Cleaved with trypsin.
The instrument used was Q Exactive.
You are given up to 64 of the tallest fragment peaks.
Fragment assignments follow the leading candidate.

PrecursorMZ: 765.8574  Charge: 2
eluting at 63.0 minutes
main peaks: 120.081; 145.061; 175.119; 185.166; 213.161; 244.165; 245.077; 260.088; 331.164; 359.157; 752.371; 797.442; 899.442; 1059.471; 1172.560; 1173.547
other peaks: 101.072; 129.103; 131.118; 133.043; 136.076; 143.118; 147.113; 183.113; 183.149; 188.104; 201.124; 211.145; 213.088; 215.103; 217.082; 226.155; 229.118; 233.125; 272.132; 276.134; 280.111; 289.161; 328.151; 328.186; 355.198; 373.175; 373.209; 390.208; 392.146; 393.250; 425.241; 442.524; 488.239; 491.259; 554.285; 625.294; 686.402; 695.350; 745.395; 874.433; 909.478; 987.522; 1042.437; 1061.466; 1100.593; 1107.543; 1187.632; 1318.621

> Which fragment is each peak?
175.119 is y1, 289.161 is y2, 390.208 is y3, 491.259 is y4, 695.350 is y6, 752.371 is y7, 899.442 is y8, 1059.471 is y9, 1172.560 is y10, 145.061 is b2, 260.088 is b3, 359.157 is b4, 1042.437 is y9-NH3, 331.164 is a4, 185.166 is int VL-CO, 213.161 is int VL, 215.103 is int DV, 328.186 is int DVL, 120.081 is Imm-F, 133.043 is Imm-C(cam)

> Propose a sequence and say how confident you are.
SGDVLC(+57.02)FGGFTTNR
Certainty: 0.99
Other contenders: none

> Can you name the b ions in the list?
b2, b3 and b4.

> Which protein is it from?
Glutaconate CoA-transferase subunit A (HMPREF9195_01431, A0AA87NU66, Treponema medium), residues 17 to 30.